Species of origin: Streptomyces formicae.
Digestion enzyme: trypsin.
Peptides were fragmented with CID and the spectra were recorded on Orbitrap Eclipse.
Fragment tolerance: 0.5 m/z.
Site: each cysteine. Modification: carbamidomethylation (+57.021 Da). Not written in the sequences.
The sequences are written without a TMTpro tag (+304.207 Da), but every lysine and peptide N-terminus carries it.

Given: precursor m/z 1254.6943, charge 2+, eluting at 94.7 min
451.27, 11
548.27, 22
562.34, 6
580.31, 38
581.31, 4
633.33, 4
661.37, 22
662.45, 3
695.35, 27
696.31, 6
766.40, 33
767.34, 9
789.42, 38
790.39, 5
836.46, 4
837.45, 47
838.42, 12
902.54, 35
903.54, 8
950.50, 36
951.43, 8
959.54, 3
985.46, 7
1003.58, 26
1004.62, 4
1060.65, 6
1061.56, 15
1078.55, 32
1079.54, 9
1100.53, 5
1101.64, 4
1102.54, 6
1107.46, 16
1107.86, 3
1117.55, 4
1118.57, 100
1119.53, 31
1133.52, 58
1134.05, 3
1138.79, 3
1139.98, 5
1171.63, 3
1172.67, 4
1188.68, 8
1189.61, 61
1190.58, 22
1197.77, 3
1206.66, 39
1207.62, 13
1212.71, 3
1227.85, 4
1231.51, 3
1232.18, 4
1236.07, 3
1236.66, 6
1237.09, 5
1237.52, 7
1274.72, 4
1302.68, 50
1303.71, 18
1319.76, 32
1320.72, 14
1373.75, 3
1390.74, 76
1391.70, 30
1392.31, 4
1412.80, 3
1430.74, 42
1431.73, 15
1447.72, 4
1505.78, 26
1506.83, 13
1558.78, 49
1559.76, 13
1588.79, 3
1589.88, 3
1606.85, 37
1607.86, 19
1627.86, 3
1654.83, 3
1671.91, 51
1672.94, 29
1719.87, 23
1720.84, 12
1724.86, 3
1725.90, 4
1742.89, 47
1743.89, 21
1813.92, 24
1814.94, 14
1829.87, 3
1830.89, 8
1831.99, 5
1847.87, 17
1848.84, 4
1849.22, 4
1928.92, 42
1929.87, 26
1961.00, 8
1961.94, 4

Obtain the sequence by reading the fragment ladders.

The neutral mass is 2507.374 Da for the 2+ precursor at m/z 1254.6943.

The y-ion series, read from the C-terminus, with a start of 19.018 (water plus a proton):
y1 451.27: +432.25 = K(+304.21)
y2 580.31: +129.04 = E
y3 695.35: +115.04 = D
y4 766.40: +71.05 = A
y5 837.45: +71.05 = A
y6 950.50: +113.05 = L/I
y7 1078.55: +128.05 = Q
y8 1206.66: +128.11 = Q
y9 1319.76: +113.10 = L/I
y10 1390.74: +70.98 = A
y11 1505.78: +115.04 = D
y12 1606.85: +101.07 = T
y13 1719.87: +113.02 = L/I
y14 1847.87: +128.00 = Q
y15 1961.00: +113.13 = L/I
Spacing between the final y ion and MH+: 547.38 = a gap consistent with D + Q, or E + N, or G + W, or R + S, after taking off the terminal +304.21

From the N-terminus, the b series, with one proton (1.007) as its origin:
b(n) 548.27: +547.26 = a gap consistent with D + Q, or E + N, or G + W, or R + S, after taking off the terminal +304.21
b(n) 661.37: +113.10 = L/I
b(n) 789.42: +128.05 = Q
b(n) 902.54: +113.12 = L/I
b(n) 1003.58: +101.04 = T
b(n) 1118.57: +114.99 = D
b(n) 1189.61: +71.04 = A
b(n) 1302.68: +113.07 = L/I
b(n) 1430.74: +128.06 = Q
b(n) 1558.78: +128.04 = Q
b(n) 1671.91: +113.13 = L/I
b(n) 1742.89: +70.98 = A
b(n) 1813.92: +71.03 = A
b(n) 1928.92: +115.00 = D
Last b ion to whole peptide (MH+, less water): 561.45 = a gap consistent with E + K(+304.21)

Combined: (547.26 Da)LQLTDALQQLAADEK. These steps give only the mass of each gap. Leu and Ile weigh the same, so both are written L.

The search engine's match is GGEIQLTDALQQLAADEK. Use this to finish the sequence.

The gap of 547.26 is (tmtpro)-GGE, calculated 547.293.
The peptide's calculated mass is 2507.373 Da.

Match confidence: firm
Fragment matches: 1118.57 (b8), 1390.74 (y10), 1189.61 (b9), 1671.91 (b13), 1302.68 (b10), 1558.78 (b12), 1742.89 (b14), 837.45 (y5), 1430.74 (b11), 1928.92 (b16), 1206.66 (y8), 580.31 (y2), 789.42 (b5), 1606.85 (y12), 950.50 (y6), 902.54 (b6), 766.40 (y4), 1319.76 (y9), 1078.55 (y7), 1119.53 (b8 isotope), 1391.70 (y10 isotope), 1672.94 (b13 isotope), 695.35 (y3), 1929.87 (b16 isotope), 1505.78 (y11), 1003.58 (b7), 1813.92 (b15), 1719.87 (y13), 661.37 (b4), 548.27 (b3), 1190.58 (b9 isotope), 1743.89 (b14 isotope), 1607.86 (y12 isotope), 1303.71 (b10 isotope), 1847.87 (y14), 1431.73 (b11 isotope), 1061.56 (y7-NH3), 1814.94 (b15 isotope), 1320.72 (y9 isotope), 1559.76 (b12 isotope), 1506.83 (y11 isotope), 1207.62 (y8 isotope), 838.42 (y5 isotope), 1720.84 (y13 isotope), 451.27 (y1), 1079.54 (y7 isotope), 767.34 (y4 isotope), 951.43 (y6 isotope), 1188.68 (y8-H2O), 1961.00 (y15), 1830.89 (y14-NH3), 903.54 (b6 isotope), 985.46 (b7-H2O), 696.31 (y3 isotope), 562.34 (y2-H2O), 1060.65 (y7-H2O), 1831.99 (y14-NH3 isotope), 1100.53 (b8-H2O), 790.39 (b5 isotope), 1961.94 (y15 isotope), 581.31 (y2 isotope), 1848.84 (y14 isotope), 1172.67 (b9-NH3), 1274.72 (a10), 1725.90 (b14-NH3), 1004.62 (b7 isotope), 633.33 (a4), 1829.87 (y14-H2O), 1589.88 (y12-NH3), 662.45 (b4 isotope), 1171.63 (b9-H2O), 1373.75 (y10-NH3), 1588.79 (y12-H2O), 1412.80 (b11-H2O), 1724.86 (b14-H2O), 1654.83 (b13-NH3)